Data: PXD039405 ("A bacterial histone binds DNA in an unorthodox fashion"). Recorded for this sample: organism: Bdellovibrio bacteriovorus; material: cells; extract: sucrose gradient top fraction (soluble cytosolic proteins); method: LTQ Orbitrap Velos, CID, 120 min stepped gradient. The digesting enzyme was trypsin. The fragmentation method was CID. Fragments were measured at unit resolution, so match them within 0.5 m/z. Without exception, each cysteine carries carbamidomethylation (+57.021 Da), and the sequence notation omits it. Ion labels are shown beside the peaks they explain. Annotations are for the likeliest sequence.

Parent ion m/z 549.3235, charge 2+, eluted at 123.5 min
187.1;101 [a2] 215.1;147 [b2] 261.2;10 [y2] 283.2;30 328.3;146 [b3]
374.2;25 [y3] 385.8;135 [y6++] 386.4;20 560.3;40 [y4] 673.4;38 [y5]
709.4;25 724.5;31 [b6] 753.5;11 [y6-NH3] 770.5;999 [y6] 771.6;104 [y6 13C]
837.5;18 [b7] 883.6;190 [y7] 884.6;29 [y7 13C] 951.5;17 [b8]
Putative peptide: DVLPLWLNK
Certainty: 99%
PTMs: none | Molecular formula: C53H84N12O13 | Calculated monoisotopic mass: 1096.6281 Da | Precursor mass error: +4.0 ppm | Share of listed intensity explained: 97% | Bonds covered: 7 of 8 | From protein: Mannose-6-phosphate isomerase (B9G79_04660, A0A1Z3N617) | Order not fixed by the main ion series: D1-V2